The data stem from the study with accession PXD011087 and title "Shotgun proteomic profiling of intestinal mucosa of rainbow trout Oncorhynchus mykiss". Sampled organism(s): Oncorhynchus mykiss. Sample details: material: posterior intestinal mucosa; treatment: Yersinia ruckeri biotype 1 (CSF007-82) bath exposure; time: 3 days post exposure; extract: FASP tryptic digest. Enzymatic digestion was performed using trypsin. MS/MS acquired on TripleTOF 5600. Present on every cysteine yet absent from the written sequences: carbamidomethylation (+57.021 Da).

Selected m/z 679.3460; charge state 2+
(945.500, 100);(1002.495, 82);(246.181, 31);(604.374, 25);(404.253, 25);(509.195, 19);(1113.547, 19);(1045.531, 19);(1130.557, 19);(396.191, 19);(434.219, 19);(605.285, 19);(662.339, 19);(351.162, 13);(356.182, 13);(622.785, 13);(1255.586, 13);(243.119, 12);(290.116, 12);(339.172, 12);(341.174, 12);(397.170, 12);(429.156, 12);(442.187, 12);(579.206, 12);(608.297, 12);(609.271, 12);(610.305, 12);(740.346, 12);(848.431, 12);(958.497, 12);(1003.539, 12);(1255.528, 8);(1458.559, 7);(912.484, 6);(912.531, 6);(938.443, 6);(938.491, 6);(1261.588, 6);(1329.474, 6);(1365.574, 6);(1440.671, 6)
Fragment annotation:
m/z 246.181: y2 +VK
m/z 404.253: y4 +SA
m/z 604.374: y6 +SI
m/z 848.431: y8 +ED
m/z 945.500: y9 +P
m/z 1002.495: y10 +G
m/z 1130.557: y11 +Q
m/z 1113.547: y11-NH3
m/z 339.172: b3-NH3
m/z 396.191: b4-NH3
Candidate peptides: {"LNQGPEDSISAVK": 0.90}
Modifications: none; Formula: C57H96N16O22; Precursor error: -8.1 ppm; Intensity explained: 48%; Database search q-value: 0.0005; Measured neutral mass: 1356.677 Da; Stretches of unproven order: L1-N2, E6-D7, S8-I9, S10-A11, V12-K13